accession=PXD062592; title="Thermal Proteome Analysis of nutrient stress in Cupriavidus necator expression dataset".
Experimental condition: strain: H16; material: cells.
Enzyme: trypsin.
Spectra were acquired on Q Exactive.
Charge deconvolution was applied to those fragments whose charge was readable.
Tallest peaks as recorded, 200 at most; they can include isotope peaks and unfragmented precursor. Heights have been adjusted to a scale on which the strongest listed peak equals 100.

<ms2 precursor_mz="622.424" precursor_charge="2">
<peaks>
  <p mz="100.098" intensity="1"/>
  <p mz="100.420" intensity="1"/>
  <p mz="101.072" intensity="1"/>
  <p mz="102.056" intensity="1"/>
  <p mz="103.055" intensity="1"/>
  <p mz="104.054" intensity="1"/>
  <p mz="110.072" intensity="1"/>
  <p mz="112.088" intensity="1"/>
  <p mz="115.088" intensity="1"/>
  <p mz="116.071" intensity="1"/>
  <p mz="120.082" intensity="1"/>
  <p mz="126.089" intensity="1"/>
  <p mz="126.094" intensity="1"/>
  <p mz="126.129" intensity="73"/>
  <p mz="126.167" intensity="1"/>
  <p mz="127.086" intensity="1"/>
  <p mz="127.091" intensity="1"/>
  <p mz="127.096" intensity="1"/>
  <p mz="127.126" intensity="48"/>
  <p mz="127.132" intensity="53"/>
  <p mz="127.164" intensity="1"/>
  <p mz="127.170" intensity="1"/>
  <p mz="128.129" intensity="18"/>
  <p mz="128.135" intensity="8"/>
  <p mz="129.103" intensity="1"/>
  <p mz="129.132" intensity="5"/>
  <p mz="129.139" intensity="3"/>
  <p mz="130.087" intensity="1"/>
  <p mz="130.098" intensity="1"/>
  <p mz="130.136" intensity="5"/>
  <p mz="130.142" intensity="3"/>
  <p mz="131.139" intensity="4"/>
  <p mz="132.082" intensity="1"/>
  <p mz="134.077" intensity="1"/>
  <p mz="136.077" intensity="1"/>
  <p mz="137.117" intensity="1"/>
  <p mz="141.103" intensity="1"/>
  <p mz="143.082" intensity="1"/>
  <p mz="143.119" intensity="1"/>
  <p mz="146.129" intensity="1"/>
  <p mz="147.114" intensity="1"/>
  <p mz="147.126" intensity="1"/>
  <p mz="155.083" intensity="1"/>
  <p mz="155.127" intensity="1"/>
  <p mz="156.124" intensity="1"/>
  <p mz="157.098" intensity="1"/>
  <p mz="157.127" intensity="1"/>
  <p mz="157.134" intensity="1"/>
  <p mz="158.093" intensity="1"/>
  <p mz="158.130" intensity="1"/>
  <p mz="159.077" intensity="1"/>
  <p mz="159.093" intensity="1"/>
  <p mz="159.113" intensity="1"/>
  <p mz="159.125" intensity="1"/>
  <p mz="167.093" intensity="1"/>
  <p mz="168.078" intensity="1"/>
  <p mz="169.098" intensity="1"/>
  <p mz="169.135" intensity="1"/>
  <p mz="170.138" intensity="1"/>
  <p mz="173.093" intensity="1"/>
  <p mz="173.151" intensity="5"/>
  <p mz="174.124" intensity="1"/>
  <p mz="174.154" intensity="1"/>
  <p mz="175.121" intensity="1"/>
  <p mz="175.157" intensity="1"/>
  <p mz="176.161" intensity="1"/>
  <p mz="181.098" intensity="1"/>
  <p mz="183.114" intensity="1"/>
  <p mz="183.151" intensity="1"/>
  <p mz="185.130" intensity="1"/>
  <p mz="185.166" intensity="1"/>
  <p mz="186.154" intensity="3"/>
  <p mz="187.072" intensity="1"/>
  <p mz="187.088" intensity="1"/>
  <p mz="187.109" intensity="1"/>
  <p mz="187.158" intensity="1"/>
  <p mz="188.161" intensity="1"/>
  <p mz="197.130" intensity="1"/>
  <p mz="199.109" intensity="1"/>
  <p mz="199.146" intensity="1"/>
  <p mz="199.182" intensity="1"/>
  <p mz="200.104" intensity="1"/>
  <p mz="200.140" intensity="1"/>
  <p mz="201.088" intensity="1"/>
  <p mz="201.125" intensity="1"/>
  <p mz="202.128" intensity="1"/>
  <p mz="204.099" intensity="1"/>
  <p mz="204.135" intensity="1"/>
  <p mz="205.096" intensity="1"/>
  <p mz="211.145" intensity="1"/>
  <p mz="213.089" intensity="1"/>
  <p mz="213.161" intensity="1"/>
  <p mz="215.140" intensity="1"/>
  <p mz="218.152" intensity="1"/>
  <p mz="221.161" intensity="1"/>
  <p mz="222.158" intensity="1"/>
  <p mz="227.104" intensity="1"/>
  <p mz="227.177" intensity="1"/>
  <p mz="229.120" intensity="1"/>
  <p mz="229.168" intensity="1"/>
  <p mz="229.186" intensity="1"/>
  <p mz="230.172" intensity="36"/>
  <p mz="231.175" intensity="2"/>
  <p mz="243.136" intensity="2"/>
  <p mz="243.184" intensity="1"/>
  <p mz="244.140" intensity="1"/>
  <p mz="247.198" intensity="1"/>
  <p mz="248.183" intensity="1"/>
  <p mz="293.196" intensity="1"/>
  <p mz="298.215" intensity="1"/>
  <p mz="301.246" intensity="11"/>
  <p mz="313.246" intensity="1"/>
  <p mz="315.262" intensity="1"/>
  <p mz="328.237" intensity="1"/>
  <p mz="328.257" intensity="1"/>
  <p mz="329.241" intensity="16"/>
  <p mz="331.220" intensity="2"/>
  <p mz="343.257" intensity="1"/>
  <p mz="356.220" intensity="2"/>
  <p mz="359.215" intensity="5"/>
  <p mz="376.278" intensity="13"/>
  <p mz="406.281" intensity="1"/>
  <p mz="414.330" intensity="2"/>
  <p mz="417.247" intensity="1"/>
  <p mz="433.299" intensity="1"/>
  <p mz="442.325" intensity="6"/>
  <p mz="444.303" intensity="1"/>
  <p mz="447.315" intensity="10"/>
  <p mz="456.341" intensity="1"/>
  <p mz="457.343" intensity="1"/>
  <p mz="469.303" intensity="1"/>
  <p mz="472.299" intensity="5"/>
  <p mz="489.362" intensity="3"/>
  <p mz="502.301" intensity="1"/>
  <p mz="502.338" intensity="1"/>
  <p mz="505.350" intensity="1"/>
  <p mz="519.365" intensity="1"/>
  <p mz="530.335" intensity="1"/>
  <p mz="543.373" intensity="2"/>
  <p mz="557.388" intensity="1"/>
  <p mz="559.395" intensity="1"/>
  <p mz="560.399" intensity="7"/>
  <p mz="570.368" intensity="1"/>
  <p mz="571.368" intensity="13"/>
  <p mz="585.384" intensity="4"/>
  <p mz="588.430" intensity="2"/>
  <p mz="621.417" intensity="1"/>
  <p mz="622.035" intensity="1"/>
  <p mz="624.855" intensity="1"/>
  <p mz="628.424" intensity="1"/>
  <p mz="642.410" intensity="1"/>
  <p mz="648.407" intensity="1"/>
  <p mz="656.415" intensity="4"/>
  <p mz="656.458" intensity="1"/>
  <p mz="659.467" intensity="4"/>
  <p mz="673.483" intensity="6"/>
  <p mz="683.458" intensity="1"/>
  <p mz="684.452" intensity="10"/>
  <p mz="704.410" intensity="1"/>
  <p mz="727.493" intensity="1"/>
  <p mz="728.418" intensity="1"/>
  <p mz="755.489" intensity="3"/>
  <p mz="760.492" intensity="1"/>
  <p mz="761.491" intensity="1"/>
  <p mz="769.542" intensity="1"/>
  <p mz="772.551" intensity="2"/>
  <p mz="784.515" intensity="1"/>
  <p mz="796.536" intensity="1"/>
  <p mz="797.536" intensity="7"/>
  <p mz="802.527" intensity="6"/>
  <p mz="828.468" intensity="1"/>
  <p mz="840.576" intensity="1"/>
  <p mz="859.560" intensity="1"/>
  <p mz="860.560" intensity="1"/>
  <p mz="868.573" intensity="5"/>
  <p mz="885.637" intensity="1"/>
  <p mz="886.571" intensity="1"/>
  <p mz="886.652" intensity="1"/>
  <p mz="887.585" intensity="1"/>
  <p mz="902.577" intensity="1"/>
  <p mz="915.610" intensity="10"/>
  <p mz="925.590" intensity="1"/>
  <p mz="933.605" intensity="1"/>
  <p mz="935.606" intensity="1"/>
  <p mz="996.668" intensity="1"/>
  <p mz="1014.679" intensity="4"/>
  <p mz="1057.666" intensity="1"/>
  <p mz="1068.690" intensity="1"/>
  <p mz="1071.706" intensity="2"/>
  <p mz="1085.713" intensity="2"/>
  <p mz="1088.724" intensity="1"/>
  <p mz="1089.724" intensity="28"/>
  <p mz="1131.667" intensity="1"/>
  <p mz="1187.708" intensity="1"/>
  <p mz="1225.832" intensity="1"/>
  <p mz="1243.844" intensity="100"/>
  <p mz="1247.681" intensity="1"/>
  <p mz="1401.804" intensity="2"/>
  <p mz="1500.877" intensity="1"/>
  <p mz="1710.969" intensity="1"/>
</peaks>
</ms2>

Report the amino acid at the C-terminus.
Lysine [K].

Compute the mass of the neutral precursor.
It is 1242.833 Da, since (m/z − 1.00728) × 2 gives that value.

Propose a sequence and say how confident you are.
[+229.1629]-VIELLAK[+229.1629] (99%)

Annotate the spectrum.
376.278 -> y_1; 447.315 -> y_2; 560.399 -> y_3; 673.483 -> y_4; 802.527 -> y_5; 915.610 -> y_6; 329.241 -> b_1; 442.325 -> b_2; 571.368 -> b_3; 684.452 -> b_4; 797.536 -> b_5; 868.573 -> b_6; 656.458 -> y_4-NH3; 784.515 -> y_5-H2O; 301.246 -> a_1; 414.330 -> a_2; 543.373 -> a_3; 769.542 -> a_5; 840.576 -> a_6; 1243.844 -> precursor; 298.215 -> int. LLA; 356.220 -> int. IEL; 469.303 -> int. IELL; 102.056 -> imm E; 230.172 -> tag ion; 126.129 -> reporter; 127.126 -> reporter; 127.132 -> reporter; 128.129 -> reporter; 128.135 -> reporter; 129.132 -> reporter; 129.139 -> reporter; 130.136 -> reporter; 130.142 -> reporter; 131.139 -> reporter; 231.175 -> tag ion isotope

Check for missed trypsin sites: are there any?
No site was missed.

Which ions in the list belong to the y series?
y1, y2, y3, y4, y5 and y6.